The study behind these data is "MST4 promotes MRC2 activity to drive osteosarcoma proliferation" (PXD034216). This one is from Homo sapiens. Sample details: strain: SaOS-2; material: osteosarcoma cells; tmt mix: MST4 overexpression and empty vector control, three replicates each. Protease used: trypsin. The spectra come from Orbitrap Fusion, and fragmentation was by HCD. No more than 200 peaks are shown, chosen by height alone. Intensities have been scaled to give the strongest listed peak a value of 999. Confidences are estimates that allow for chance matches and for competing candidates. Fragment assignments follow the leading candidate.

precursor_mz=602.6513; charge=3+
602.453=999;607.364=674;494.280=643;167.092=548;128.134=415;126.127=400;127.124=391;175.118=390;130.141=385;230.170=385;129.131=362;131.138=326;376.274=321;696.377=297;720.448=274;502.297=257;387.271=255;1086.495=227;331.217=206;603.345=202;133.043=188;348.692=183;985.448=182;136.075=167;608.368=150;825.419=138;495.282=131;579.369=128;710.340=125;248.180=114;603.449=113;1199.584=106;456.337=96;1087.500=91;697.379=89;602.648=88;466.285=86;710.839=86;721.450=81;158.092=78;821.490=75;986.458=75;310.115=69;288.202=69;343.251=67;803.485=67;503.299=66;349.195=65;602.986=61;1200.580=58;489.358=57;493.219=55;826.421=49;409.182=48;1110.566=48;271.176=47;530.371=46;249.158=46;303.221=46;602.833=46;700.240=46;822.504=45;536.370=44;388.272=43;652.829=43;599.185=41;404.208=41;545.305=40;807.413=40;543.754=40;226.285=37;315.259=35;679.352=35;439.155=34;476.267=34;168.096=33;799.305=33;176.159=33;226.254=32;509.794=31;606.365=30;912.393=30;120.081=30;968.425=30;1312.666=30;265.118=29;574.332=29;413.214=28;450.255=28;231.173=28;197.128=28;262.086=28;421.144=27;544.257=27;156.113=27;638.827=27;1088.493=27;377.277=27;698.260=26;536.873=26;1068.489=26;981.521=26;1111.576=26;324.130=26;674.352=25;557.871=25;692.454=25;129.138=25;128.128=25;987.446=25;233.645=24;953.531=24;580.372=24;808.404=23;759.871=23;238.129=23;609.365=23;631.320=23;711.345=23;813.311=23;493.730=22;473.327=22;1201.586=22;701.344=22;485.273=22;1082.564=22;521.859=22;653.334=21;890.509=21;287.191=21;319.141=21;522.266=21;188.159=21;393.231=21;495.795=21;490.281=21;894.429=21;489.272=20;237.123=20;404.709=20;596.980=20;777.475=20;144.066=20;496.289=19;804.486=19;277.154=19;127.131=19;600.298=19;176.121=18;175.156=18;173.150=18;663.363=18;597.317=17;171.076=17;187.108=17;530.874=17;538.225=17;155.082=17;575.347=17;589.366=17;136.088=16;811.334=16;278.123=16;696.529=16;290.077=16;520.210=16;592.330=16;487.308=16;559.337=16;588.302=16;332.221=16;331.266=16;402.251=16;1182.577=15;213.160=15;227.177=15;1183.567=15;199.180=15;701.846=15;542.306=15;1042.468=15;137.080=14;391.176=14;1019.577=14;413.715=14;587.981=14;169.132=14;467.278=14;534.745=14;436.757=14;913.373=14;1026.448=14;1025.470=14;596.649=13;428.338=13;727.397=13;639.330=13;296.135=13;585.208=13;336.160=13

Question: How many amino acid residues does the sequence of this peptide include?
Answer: Length: 12 residues.

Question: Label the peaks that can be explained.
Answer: reporter (126.127), reporter (127.124), reporter (127.131), reporter (128.128), reporter (128.134), reporter (129.131), reporter (129.138), reporter (130.141), reporter (131.138), immonium C(cam) (133.043), immonium Y (136.075), immonium Y isotope (137.080), y1-NH3 (158.092), y1 (175.118), y1 isotope (176.121), int. IL-CO (199.180), int. VL (213.160), int. IL (227.177), whole tag (230.170), whole tag isotope (231.173), int. YI-CO (249.158), int. TC[+57.0215] (262.086), y2-NH3 (271.176), int. YI (277.154), y2 (288.202), int. C[+57.0215]E (290.077), int. EH[+57.0215]-CO (296.135), a1 (303.221), int. H[+57.0215]D (310.115), int. EH[+57.0215] (324.130), b1 (331.217), b1 isotope (332.221), y5++ (348.692), y5++ isotope (349.195), y3 (387.271), y3 isotope (388.272), y6-H2O++ (404.208), y6-H2O++ isotope (404.709), int. H[+57.0215]DV (409.182), y6++ (413.214), y6++ isotope (413.715), int. EH[+57.0215]D-H2O (421.144), int. EH[+57.0215]D (439.155), a2 (466.285), b2-H2O (476.267), y4-NH3 (485.273), b2 (494.280), b2 isotope (495.282), b2 2nd isotope (496.289), y4 (502.297), y4 isotope (503.299), int. H[+57.0215]DVL (522.266), y8-H2O++ (534.745), int. EH[+57.0215]DV (538.225), y8++ (543.754), y8++ isotope (544.257), a3 (579.369), a3 isotope (580.372), int. TC[+57.0215]EH[+57.0215] (585.208), p-H2O+++ (596.649), p-NH3+++ (596.980), p-NH3+++ isotope (597.317), int. C[+57.0215]EH[+57.0215]D (599.185), y9++ (600.298), p+++ (602.648), p+++ isotope (602.986), b3 (607.364), b3 isotope (608.368), b3 2nd isotope (609.365), b8++ (652.829), b8++ isotope (653.334), y5-NH3 (679.352), a4 (692.454), y5 (696.377), y5 isotope (697.379), b9++ (710.340), b9++ isotope (710.839), b9++ 2nd isotope (711.345), b4 (720.448), b4 isotope (721.450), b10++ (759.871), b5-H2O (803.485), b5-H2O isotope (804.486), y6-H2O (807.413), b5 (821.490), y6 (825.419), y6 isotope (826.421), a6 (953.531), y7-NH3 (968.425), b6 (981.521), y7 (985.448), y7 isotope (986.458), y8-H2O (1068.489), y8 (1086.495), y8 isotope (1087.500), b7 (1110.566), b7 isotope (1111.576), y9 (1199.584), y9 isotope (1200.580), y9 2nd isotope (1201.586), y10 (1312.666)

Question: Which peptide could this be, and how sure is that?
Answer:
1. [+229.1629]-TYILTC[+57.0215]EH[+57.0215]DVLR [90%]

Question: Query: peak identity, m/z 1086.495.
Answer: That peak, m/z 1086.495, is y8: the last 8 residues (TCEHDVLR), charge 1+.

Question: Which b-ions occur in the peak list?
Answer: b1, b2, b3, b4, b5, b6, b7, b8, b9 and b10.

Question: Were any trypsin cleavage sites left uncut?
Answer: It has none.

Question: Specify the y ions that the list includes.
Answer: y1, y2, y3, y4, y5, y6, y7, y8, y9 and y10.